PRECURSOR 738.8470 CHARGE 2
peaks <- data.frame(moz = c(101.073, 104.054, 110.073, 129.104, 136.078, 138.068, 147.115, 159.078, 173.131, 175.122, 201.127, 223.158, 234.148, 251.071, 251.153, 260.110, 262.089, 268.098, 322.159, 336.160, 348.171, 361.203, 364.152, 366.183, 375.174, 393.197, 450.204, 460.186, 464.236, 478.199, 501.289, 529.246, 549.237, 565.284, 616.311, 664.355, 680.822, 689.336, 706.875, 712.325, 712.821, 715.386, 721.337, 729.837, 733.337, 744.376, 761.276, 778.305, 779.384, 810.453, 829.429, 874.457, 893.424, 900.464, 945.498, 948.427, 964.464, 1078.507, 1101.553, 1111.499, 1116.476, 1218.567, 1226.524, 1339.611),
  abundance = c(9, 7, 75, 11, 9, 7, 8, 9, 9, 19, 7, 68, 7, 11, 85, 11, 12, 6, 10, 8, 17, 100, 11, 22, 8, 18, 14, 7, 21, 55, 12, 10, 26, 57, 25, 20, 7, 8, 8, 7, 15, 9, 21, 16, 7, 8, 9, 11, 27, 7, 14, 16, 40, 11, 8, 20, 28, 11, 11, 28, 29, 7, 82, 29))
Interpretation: HLDYSQQEDWR (0.90)
PTMs: none
Monoisotopic mass: 1475.6430 Da
Precursor neutral mass: 1475.679 Da
Order taken from the database: S5-Q6, Q7-D9
Peaks accounted for: 101.073 is imm(Q), 110.073 is imm(H), 136.078 is imm(Y), 175.122 is y1, 223.158 is a2, 251.153 is b2, 348.171 is b3-H2O, 361.203 is y2, 366.183 is b3, 529.246 is b4, 729.837 is precursor-H2O^2, 733.337 is y5, 948.427 is y7, 1111.499 is y8, 1116.476 is b9, 1226.524 is y9, 1339.611 is y10

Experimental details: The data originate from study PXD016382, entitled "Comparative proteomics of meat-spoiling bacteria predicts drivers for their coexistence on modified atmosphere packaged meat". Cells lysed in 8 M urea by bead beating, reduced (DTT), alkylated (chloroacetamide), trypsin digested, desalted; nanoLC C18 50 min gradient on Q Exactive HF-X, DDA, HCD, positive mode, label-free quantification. Recorded for this sample: material: bacterial cells; medium: meat simulation medium; time: exponential growth phase. The protein sample was treated with trypsin for digestion. Spectra were acquired by HCD fragmentation; the instrument was Q Exactive HF-X.